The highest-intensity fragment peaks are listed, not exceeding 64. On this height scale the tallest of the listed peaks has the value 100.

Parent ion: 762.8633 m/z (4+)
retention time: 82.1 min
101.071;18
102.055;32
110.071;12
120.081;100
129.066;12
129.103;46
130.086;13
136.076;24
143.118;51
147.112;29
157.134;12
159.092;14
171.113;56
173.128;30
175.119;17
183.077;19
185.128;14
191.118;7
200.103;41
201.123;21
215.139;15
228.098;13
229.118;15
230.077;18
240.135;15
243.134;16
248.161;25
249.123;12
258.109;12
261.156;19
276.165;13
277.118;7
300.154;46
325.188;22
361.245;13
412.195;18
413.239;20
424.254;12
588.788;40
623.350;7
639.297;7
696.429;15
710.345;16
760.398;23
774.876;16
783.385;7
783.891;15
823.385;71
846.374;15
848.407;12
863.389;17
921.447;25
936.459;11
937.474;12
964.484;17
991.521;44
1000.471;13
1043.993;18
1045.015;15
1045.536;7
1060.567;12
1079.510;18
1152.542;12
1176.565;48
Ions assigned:
y(1) +K	147.112
y(2) +T	248.161
y(3) +L	361.245
y(13)(2+)	783.385
y(15)(2+) +FE	921.447
y(17)(2+) +SA	1000.471
y(18)(2+) +S	1043.993
b(7)	863.389
y(1)-18	129.103
y(1)-17	130.086
y(12)-18(2+)	710.345
y(13)-17(2+)	774.876
b(2)-17	240.135
b(2)-18(2+)	120.081
b(7)-17	846.374
a(1)	101.071
imm E	102.055
Possible sequences:
  QKEFTDNVSSAFEQDDFEEAKEILTK (90%)
Calculated monoisotopic mass: 3047.4248 Da
Mass error: -0.2 ppm
Cleavages seen: 8 of 25
From protein: Iron-sulfur cluster co-chaperone protein HscB (HSCB, Q8IWL3)
Position in protein: 192-217
Observed mass: 3047.424 Da
Another precursor seems to contribute: AVEILAQEM[Oxidation]MTDLPSSFEEK [z=3] - b(2) 171.113, b(3) 300.154, b(4) 413.239, y(5) 639.297, y(7) 823.385, y(10) 1152.542

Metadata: Sampled organism(s): Homo sapiens. Conditions of this sample: material: liver tissue; method: LC-MS/MS, Q Exactive HF. Cleaved with trypsin. Acquired with HCD fragmentation.